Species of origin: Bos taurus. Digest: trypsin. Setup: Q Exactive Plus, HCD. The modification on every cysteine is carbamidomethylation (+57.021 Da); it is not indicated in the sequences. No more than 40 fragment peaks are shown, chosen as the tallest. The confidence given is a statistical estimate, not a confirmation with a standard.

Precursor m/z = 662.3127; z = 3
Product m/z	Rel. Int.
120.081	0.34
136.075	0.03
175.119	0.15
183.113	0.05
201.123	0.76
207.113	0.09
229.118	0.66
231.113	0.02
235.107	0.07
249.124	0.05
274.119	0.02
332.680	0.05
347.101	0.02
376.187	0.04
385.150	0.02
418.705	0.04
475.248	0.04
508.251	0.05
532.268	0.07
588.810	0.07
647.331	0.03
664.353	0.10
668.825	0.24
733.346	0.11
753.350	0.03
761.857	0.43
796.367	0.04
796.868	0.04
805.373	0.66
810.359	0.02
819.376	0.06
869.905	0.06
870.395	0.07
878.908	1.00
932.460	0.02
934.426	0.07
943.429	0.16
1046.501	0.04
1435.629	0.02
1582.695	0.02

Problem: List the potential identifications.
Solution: VEFSGECLNLGDRGFER
P(correct): 0.99

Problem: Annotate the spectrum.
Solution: 120.08 = imm(F), 175.12 = y1, 201.12 = a2, 207.11 = internal-FS-CO, 229.12 = b2, 235.11 = internal-FS, 332.68 = y5^2, 347.10 = internal-GEC, 376.19 = b3, 418.71 = y7^2, 475.25 = y8^2, 508.25 = y4, 532.27 = y9^2, 588.81 = y10^2, 647.33 = y5-NH3, 664.35 = y5, 668.83 = y11^2, 733.35 = y12^2, 753.35 = y13-NH3^2, 761.86 = y13^2, 796.37 = y14-H2O^2, 796.87 = y14-NH3^2, 805.37 = y14^2, 819.38 = y7-NH3, 869.91 = y15-H2O^2, 870.40 = y15-NH3^2, 878.91 = y15^2, 932.46 = y8-NH3, 934.43 = y16-H2O^2, 943.43 = y16^2, 1046.50 = y9-NH3

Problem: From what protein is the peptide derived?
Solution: Beta-crystallin B1 (CRYBB1, P07318), residues 75 to 91.

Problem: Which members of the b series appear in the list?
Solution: b2 and b3.